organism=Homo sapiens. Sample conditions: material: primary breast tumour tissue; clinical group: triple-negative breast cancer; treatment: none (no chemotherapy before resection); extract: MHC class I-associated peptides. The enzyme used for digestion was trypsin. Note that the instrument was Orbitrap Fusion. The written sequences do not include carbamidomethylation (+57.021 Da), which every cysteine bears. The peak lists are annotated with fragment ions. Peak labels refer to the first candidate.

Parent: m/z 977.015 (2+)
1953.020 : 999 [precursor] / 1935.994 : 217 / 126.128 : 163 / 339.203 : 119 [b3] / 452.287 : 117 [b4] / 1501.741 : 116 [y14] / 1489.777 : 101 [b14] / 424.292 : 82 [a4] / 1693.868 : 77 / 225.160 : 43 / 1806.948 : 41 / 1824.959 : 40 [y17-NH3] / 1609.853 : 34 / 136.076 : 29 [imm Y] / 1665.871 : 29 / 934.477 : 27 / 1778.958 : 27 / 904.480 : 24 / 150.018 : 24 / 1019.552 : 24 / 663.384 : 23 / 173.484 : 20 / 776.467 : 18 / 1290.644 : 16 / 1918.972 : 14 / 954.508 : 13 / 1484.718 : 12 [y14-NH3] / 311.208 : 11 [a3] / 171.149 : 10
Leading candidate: (pyro)-QKVIGAGEFGEVYKGM(ox)LK
Estimated confidence: possible
Neutral mass: 1952.015 Da